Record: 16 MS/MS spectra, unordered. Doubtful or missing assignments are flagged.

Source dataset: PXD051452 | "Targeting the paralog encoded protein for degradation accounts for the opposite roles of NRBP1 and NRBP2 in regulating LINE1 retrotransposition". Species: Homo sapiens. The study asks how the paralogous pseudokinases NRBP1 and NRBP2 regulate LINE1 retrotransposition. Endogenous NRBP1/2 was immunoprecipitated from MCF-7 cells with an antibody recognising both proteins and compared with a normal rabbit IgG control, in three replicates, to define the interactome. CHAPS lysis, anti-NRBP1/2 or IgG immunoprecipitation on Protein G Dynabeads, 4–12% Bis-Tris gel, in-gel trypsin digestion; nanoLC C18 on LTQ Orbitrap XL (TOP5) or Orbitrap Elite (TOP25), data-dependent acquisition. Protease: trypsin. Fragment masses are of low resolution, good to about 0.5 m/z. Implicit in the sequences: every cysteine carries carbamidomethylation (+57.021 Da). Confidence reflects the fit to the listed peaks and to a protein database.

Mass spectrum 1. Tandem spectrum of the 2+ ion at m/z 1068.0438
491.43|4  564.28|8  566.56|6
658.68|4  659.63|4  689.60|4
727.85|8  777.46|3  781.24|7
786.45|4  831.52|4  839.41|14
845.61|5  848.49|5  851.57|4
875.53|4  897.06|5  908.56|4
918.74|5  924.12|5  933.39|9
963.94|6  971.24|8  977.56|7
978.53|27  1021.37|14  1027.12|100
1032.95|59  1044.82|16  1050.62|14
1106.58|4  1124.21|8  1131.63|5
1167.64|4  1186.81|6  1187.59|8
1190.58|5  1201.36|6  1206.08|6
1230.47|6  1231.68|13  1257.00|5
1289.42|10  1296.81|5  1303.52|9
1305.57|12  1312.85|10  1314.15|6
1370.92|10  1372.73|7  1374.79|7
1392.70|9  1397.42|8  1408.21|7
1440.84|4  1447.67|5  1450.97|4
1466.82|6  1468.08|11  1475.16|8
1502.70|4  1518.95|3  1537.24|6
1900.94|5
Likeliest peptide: no confident match

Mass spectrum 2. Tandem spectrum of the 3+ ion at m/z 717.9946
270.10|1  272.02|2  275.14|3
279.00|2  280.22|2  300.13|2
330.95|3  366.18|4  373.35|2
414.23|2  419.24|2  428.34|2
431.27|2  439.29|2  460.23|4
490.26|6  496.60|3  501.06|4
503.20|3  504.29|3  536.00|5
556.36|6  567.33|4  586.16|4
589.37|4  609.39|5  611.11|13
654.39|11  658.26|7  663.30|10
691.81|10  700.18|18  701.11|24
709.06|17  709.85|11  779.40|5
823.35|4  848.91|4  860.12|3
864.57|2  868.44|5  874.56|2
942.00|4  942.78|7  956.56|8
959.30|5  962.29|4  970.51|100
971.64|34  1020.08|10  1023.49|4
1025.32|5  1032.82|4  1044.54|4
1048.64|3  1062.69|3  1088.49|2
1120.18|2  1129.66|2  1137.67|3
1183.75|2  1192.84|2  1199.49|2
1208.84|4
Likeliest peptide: VEETPCAGSTDCILEFPAR (weak, 50%)
Matched peaks:
270.10|1 [unknown]  272.02|2 [unknown]  275.14|3 [unknown]
279.00|2 [unknown]  280.22|2 [unknown]  300.13|2 [unknown]
330.95|3 [unknown]  366.18|4 [unknown]  373.35|2 [unknown]
414.23|2 [unknown]  419.24|2 [unknown]  428.34|2 [unknown]
431.27|2 [unknown]  439.29|2 [unknown]  460.23|4 [unknown]
490.26|6 [y4]  496.60|3 [unknown]  501.06|4 [unknown]
503.20|3 [unknown]  504.29|3 [unknown]  536.00|5 [unknown]
556.36|6 [b5]  567.33|4 [unknown]  586.16|4 [unknown]
589.37|4 [unknown]  609.39|5 [unknown]  611.11|13 [y10^2+]
654.39|11 [b12^2+]  658.26|7 [unknown]  663.30|10 [unknown]
691.81|10 [unknown]  700.18|18 [unknown]  701.11|24 [unknown]
709.06|17 [unknown]  709.85|11 [unknown]  779.40|5 [unknown]
823.35|4 [unknown]  848.91|4 [unknown]  860.12|3 [unknown]
864.57|2 [unknown]  868.44|5 [unknown]  874.56|2 [unknown]
942.00|4 [unknown]  942.78|7 [unknown]  956.56|8 [unknown]
959.30|5 [unknown]  962.29|4 [unknown]  970.51|100 [unknown]
971.64|34 [unknown]  1020.08|10 [unknown]  1023.49|4 [unknown]
1025.32|5 [unknown]  1032.82|4 [unknown]  1044.54|4 [unknown]
1048.64|3 [unknown]  1062.69|3 [unknown]  1088.49|2 [unknown]
1120.18|2 [unknown]  1129.66|2 [unknown]  1137.67|3 [unknown]
1183.75|2 [unknown]  1192.84|2 [unknown]  1199.49|2 [unknown]
1208.84|4 [unknown]

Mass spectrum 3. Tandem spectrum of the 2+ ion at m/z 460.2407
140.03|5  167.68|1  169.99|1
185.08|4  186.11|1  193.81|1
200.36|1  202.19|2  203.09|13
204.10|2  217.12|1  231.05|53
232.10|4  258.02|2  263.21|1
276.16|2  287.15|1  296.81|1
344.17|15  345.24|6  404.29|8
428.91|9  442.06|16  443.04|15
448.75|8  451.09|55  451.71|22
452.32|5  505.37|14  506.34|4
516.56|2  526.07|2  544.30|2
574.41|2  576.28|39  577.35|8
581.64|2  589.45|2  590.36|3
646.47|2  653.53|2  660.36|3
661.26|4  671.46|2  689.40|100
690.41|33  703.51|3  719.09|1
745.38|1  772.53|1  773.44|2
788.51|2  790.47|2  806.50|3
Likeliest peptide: TELATQEK (strong, 90%)
Elemental formula: C38H66N10O16; Calculated monoisotopic mass: 918.4658 Da; From protein: Plectin (PLEC, Q15149); Order not shown by the fragments: T1-E2, E7-K8
Matched peaks:
140.03|5 [unknown]  167.68|1 [unknown]  169.99|1 [unknown]
185.08|4 [unknown]  186.11|1 [unknown]  193.81|1 [unknown]
200.36|1 [unknown]  202.19|2 [unknown]  203.09|13 [a2]
204.10|2 [unknown]  217.12|1 [unknown]  231.05|53 [b2]
232.10|4 [unknown]  258.02|2 [unknown]  263.21|1 [unknown]
276.16|2 [y2]  287.15|1 [unknown]  296.81|1 [unknown]
344.17|15 [b3]  345.24|6 [unknown]  404.29|8 [y3]
428.91|9 [unknown]  442.06|16 [unknown]  443.04|15 [unknown]
448.75|8 [unknown]  451.09|55 [precursor-H2O^2+]  451.71|22 [unknown]
452.32|5 [unknown]  505.37|14 [y4]  506.34|4 [y4 13C]
516.56|2 [unknown]  526.07|2 [unknown]  544.30|2 [unknown]
574.41|2 [unknown]  576.28|39 [y5]  577.35|8 [y5 13C]
581.64|2 [unknown]  589.45|2 [unknown]  590.36|3 [unknown]
646.47|2 [unknown]  653.53|2 [unknown]  660.36|3 [unknown]
661.26|4 [unknown]  671.46|2 [y6-H2O]  689.40|100 [y6]
690.41|33 [y6 13C]  703.51|3 [unknown]  719.09|1 [unknown]
745.38|1 [unknown]  772.53|1 [unknown]  773.44|2 [unknown]
788.51|2 [unknown]  790.47|2 [unknown]  806.50|3 [unknown]

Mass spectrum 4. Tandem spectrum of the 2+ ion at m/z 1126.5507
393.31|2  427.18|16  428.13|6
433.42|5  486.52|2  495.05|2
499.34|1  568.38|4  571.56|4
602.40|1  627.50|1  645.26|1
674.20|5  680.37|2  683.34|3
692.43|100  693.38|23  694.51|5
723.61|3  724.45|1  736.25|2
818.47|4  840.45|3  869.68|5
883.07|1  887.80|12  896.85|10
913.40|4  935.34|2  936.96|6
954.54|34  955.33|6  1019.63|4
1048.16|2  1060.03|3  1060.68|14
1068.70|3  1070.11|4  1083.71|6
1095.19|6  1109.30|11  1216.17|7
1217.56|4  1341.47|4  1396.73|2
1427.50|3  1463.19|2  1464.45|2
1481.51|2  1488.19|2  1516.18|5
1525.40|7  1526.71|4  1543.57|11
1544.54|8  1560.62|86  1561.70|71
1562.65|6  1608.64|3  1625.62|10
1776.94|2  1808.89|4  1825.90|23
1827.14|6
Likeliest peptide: GSSLPGKPTSPHNGQDPPAPPVD (strong, 90%)
Elemental formula: C97H150N28O34; Calculated monoisotopic mass: 2251.0869 Da; From protein: Small integral membrane protein 14 (SMIM14, Q96QK8); Order not shown by the fragments: G1-L4, P5-K7, P8-G14, Q15-D16, P17-A19, P20-D23
Matched peaks:
393.31|2 [unknown]  427.18|16 [y4]  428.13|6 [y4 13C]
433.42|5 [unknown]  486.52|2 [unknown]  495.05|2 [unknown]
499.34|1 [unknown]  568.38|4 [unknown]  571.56|4 [unknown]
602.40|1 [unknown]  627.50|1 [unknown]  645.26|1 [unknown]
674.20|5 [y7-H2O]  680.37|2 [unknown]  683.34|3 [unknown]
692.43|100 [y7]  693.38|23 [y7 13C]  694.51|5 [unknown]
723.61|3 [unknown]  724.45|1 [unknown]  736.25|2 [unknown]
818.47|4 [unknown]  840.45|3 [unknown]  869.68|5 [unknown]
883.07|1 [unknown]  887.80|12 [unknown]  896.85|10 [y18-H2O^2+]
913.40|4 [unknown]  935.34|2 [y9]  936.96|6 [unknown]
954.54|34 [y19^2+]  955.33|6 [unknown]  1019.63|4 [unknown]
1048.16|2 [unknown]  1060.03|3 [unknown]  1060.68|14 [unknown]
1068.70|3 [unknown]  1070.11|4 [unknown]  1083.71|6 [unknown]
1095.19|6 [unknown]  1109.30|11 [unknown]  1216.17|7 [unknown]
1217.56|4 [unknown]  1341.47|4 [unknown]  1396.73|2 [unknown]
1427.50|3 [unknown]  1463.19|2 [unknown]  1464.45|2 [unknown]
1481.51|2 [unknown]  1488.19|2 [unknown]  1516.18|5 [unknown]
1525.40|7 [unknown]  1526.71|4 [unknown]  1543.57|11 [b16-NH3]
1544.54|8 [b16-NH3 13C]  1560.62|86 [b16]  1561.70|71 [b16 13C]
1562.65|6 [unknown]  1608.64|3 [y16-NH3]  1625.62|10 [y16]
1776.94|2 [unknown]  1808.89|4 [b19-NH3]  1825.90|23 [b19]
1827.14|6 [unknown]

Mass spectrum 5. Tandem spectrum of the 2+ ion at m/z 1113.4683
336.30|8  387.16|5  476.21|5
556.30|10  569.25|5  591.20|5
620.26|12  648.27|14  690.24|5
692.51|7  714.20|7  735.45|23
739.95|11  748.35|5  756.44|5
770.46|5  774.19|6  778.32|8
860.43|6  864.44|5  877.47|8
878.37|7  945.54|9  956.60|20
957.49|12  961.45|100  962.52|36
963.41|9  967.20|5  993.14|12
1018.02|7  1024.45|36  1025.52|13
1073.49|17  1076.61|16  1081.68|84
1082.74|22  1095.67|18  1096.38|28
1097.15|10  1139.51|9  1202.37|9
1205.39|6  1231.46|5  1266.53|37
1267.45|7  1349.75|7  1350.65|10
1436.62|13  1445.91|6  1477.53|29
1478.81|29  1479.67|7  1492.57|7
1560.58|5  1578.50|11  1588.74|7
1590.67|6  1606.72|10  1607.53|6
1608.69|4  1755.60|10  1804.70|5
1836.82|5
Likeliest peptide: KNDM[+15.9949]DEPPSGDFGGDEEKSR (strong, 90%)
Elemental formula: C89H136N26O39S; Calculated monoisotopic mass: 2224.9179 Da; From protein: Chromodomain-helicase-DNA-binding protein 4 (CHD4, Q14839); Order not shown by the fragments: K1-D5, P7-G10, G13-D15, K18-R20
Matched peaks:
336.30|8 [unknown]  387.16|5 [unknown]  476.21|5 [unknown]
556.30|10 [unknown]  569.25|5 [unknown]  591.20|5 [unknown]
620.26|12 [b5]  648.27|14 [y5]  690.24|5 [unknown]
692.51|7 [unknown]  714.20|7 [unknown]  735.45|23 [unknown]
739.95|11 [unknown]  748.35|5 [unknown]  756.44|5 [unknown]
770.46|5 [unknown]  774.19|6 [unknown]  778.32|8 [unknown]
860.43|6 [y8-NH3]  864.44|5 [unknown]  877.47|8 [y8]
878.37|7 [unknown]  945.54|9 [unknown]  956.60|20 [unknown]
957.49|12 [unknown]  961.45|100 [unknown]  962.52|36 [unknown]
963.41|9 [unknown]  967.20|5 [unknown]  993.14|12 [unknown]
1018.02|7 [unknown]  1024.45|36 [y9]  1025.52|13 [y9 13C]
1073.49|17 [unknown]  1076.61|16 [unknown]  1081.68|84 [unknown]
1082.74|22 [unknown]  1095.67|18 [unknown]  1096.38|28 [unknown]
1097.15|10 [unknown]  1139.51|9 [y10]  1202.37|9 [b11]
1205.39|6 [unknown]  1231.46|5 [unknown]  1266.53|37 [y12-NH3]
1267.45|7 [y12-NH3 13C]  1349.75|7 [unknown]  1350.65|10 [unknown]
1436.62|13 [unknown]  1445.91|6 [unknown]  1477.53|29 [y14]
1478.81|29 [unknown]  1479.67|7 [unknown]  1492.57|7 [unknown]
1560.58|5 [b15-H2O]  1578.50|11 [b15]  1588.74|7 [y15-H2O]
1590.67|6 [unknown]  1606.72|10 [y15]  1607.53|6 [y15 13C]
1608.69|4 [unknown]  1755.60|10 [unknown]  1804.70|5 [unknown]
1836.82|5 [b17]

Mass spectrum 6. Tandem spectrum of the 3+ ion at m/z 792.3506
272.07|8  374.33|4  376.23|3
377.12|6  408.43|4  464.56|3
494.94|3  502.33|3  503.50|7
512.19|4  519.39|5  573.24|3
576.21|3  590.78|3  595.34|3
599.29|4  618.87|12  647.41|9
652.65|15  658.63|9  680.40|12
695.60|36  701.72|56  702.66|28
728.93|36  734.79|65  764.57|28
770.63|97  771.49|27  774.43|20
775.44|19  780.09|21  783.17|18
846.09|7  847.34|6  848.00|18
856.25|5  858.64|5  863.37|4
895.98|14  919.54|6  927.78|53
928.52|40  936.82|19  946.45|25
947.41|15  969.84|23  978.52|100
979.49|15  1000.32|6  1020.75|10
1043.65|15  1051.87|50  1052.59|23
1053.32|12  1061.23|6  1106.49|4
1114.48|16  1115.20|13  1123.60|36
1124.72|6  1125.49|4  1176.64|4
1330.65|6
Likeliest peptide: unidentified

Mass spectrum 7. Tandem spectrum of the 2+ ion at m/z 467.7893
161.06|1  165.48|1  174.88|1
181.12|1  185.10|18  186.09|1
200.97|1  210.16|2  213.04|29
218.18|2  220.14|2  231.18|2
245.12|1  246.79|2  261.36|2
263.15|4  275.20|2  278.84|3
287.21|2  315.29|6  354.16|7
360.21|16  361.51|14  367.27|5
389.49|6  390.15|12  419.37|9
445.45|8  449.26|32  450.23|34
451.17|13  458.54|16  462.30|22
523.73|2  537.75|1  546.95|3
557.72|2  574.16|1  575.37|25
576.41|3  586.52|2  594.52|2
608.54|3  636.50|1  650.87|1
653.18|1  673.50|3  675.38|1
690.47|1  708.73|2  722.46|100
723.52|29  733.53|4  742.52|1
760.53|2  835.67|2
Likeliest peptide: VLFLSTVR (moderate, 75%)
Matched peaks:
161.06|1 [unknown]  165.48|1 [unknown]  174.88|1 [unknown]
181.12|1 [unknown]  185.10|18 [a2]  186.09|1 [unknown]
200.97|1 [unknown]  210.16|2 [unknown]  213.04|29 [b2]
218.18|2 [unknown]  220.14|2 [unknown]  231.18|2 [unknown]
245.12|1 [unknown]  246.79|2 [unknown]  261.36|2 [unknown]
263.15|4 [unknown]  275.20|2 [unknown]  278.84|3 [unknown]
287.21|2 [unknown]  315.29|6 [unknown]  354.16|7 [unknown]
360.21|16 [b3]  361.51|14 [unknown]  367.27|5 [unknown]
389.49|6 [unknown]  390.15|12 [unknown]  419.37|9 [unknown]
445.45|8 [unknown]  449.26|32 [unknown]  450.23|34 [unknown]
451.17|13 [unknown]  458.54|16 [unknown]  462.30|22 [y4]
523.73|2 [unknown]  537.75|1 [unknown]  546.95|3 [unknown]
557.72|2 [unknown]  574.16|1 [unknown]  575.37|25 [y5]
576.41|3 [y5 13C]  586.52|2 [unknown]  594.52|2 [unknown]
608.54|3 [unknown]  636.50|1 [unknown]  650.87|1 [unknown]
653.18|1 [unknown]  673.50|3 [unknown]  675.38|1 [unknown]
690.47|1 [unknown]  708.73|2 [unknown]  722.46|100 [y6]
723.52|29 [y6 13C]  733.53|4 [unknown]  742.52|1 [unknown]
760.53|2 [b7]  835.67|2 [unknown]

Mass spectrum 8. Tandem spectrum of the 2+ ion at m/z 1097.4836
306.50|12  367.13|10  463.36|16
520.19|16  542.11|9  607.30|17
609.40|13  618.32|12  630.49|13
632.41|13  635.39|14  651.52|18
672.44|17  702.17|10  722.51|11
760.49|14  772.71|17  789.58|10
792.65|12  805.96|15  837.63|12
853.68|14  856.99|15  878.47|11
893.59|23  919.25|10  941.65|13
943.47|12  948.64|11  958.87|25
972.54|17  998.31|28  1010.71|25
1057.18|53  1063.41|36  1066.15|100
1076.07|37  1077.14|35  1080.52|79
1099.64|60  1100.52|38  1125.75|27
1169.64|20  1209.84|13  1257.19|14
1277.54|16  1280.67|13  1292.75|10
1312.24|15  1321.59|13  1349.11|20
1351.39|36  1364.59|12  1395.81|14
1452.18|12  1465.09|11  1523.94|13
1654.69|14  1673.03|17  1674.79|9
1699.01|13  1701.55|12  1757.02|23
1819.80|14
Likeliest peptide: not identified

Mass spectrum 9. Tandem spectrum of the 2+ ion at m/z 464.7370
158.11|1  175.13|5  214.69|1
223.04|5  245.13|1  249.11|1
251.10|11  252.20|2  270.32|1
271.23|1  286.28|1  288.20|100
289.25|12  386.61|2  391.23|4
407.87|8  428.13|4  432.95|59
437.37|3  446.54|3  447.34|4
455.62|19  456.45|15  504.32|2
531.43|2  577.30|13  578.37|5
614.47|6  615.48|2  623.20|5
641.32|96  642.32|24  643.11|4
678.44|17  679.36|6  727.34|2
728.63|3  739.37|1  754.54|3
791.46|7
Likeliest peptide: HLM[+15.9949]QDLR (strong, 85%)
Elemental formula: C38H65N13O12S; Calculated monoisotopic mass: 927.4596 Da; From protein: Ribosome biogenesis protein BRX1 homolog (BRIX1, Q8TDN6); Order not shown by the fragments: M3-D5
Matched peaks:
158.11|1 [unknown]  175.13|5 [y1]  214.69|1 [unknown]
223.04|5 [unknown]  245.13|1 [unknown]  249.11|1 [unknown]
251.10|11 [b2]  252.20|2 [unknown]  270.32|1 [unknown]
271.23|1 [unknown]  286.28|1 [unknown]  288.20|100 [y2]
289.25|12 [unknown]  386.61|2 [unknown]  391.23|4 [unknown]
407.87|8 [unknown]  428.13|4 [unknown]  432.95|59 [unknown]
437.37|3 [unknown]  446.54|3 [unknown]  447.34|4 [unknown]
455.62|19 [precursor-H2O^2+]  456.45|15 [unknown]  504.32|2 [unknown]
531.43|2 [unknown]  577.30|13 [unknown]  578.37|5 [unknown]
614.47|6 [unknown]  615.48|2 [unknown]  623.20|5 [b5-H2O]
641.32|96 [b5]  642.32|24 [b5 13C]  643.11|4 [unknown]
678.44|17 [y5]  679.36|6 [y5 13C]  727.34|2 [unknown]
728.63|3 [unknown]  739.37|1 [unknown]  754.54|3 [b6]
791.46|7 [y6]

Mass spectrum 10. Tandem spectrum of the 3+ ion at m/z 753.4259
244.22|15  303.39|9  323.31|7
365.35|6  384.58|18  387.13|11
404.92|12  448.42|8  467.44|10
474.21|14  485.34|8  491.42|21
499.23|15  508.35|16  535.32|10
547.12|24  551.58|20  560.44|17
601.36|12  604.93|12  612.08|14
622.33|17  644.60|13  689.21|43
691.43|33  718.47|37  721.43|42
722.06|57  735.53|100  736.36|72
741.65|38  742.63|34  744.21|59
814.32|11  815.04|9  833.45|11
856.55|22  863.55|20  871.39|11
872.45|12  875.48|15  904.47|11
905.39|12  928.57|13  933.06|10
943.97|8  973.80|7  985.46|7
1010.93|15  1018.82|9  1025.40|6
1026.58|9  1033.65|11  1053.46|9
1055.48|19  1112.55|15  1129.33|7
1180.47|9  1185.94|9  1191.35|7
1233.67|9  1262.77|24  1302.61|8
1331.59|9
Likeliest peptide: unassigned

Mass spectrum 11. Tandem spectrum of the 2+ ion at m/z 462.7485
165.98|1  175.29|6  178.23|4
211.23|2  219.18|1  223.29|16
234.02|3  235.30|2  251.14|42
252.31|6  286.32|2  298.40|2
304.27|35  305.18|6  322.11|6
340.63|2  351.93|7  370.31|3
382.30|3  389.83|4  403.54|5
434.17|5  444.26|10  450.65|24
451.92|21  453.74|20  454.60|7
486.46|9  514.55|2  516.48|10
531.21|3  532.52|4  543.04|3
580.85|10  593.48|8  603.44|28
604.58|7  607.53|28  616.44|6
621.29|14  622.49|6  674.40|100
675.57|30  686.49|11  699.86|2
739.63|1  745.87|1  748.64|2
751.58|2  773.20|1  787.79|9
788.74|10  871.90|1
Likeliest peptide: no peptide assigned

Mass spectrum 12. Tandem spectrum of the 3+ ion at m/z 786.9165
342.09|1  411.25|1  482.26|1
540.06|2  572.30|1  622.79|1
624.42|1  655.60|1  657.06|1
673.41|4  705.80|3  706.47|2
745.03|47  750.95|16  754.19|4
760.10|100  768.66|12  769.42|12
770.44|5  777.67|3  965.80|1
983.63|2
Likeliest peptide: no reliable match

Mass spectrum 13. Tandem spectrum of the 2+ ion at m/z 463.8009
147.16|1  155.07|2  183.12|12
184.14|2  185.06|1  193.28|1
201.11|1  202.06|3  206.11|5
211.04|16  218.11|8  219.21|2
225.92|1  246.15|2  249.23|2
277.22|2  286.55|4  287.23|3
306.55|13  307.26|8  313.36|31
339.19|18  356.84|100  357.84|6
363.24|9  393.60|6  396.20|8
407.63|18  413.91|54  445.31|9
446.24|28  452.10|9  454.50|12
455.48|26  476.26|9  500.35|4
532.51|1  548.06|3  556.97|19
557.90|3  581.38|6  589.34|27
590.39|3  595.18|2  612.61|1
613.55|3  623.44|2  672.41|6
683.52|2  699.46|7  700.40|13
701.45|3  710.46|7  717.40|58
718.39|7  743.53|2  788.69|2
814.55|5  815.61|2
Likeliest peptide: not identified

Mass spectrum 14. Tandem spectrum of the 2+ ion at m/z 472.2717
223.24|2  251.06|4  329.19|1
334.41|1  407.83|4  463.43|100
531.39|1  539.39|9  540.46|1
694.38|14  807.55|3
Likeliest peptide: no peptide assigned

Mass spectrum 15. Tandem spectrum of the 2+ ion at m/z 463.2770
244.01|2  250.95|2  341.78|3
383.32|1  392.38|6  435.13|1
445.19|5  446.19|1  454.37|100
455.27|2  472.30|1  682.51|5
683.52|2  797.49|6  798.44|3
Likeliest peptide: AATPLPSLR (moderate, 75%)
Matched peaks:
244.01|2 [unknown]  250.95|2 [unknown]  341.78|3 [y6^2+]
383.32|1 [unknown]  392.38|6 [y7^2+]  435.13|1 [unknown]
445.19|5 [unknown]  446.19|1 [unknown]  454.37|100 [unknown]
455.27|2 [unknown]  472.30|1 [unknown]  682.51|5 [y6]
683.52|2 [y6 13C]  797.49|6 [unknown]  798.44|3 [unknown]

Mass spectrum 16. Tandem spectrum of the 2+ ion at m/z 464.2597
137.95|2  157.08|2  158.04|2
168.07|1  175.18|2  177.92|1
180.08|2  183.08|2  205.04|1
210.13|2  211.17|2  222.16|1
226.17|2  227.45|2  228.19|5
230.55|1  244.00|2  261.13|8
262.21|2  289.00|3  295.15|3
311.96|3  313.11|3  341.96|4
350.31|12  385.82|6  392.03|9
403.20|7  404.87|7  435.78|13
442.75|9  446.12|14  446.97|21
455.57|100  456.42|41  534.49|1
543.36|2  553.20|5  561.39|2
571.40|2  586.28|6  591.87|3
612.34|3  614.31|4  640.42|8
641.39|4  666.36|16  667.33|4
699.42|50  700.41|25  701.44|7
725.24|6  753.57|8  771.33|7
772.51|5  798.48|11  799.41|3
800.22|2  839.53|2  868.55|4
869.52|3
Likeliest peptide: RANPNSIR (moderate, 80%)
Matched peaks:
137.95|2 [unknown]  157.08|2 [y1-H2O]  158.04|2 [unknown]
168.07|1 [unknown]  175.18|2 [y1]  177.92|1 [unknown]
180.08|2 [unknown]  183.08|2 [unknown]  205.04|1 [unknown]
210.13|2 [unknown]  211.17|2 [unknown]  222.16|1 [unknown]
226.17|2 [unknown]  227.45|2 [unknown]  228.19|5 [b2]
230.55|1 [unknown]  244.00|2 [unknown]  261.13|8 [unknown]
262.21|2 [unknown]  289.00|3 [unknown]  295.15|3 [unknown]
311.96|3 [unknown]  313.11|3 [unknown]  341.96|4 [unknown]
350.31|12 [unknown]  385.82|6 [unknown]  392.03|9 [unknown]
403.20|7 [unknown]  404.87|7 [unknown]  435.78|13 [unknown]
442.75|9 [unknown]  446.12|14 [unknown]  446.97|21 [unknown]
455.57|100 [precursor-H2O^2+]  456.42|41 [unknown]  534.49|1 [unknown]
543.36|2 [unknown]  553.20|5 [b5]  561.39|2 [unknown]
571.40|2 [unknown]  586.28|6 [y5]  591.87|3 [unknown]
612.34|3 [a6]  614.31|4 [unknown]  640.42|8 [b6]
641.39|4 [b6 13C]  666.36|16 [unknown]  667.33|4 [unknown]
699.42|50 [unknown]  700.41|25 [unknown]  701.44|7 [unknown]
725.24|6 [unknown]  753.57|8 [b7]  771.33|7 [y7]
772.51|5 [unknown]  798.48|11 [unknown]  799.41|3 [unknown]
800.22|2 [unknown]  839.53|2 [unknown]  868.55|4 [unknown]
869.52|3 [unknown]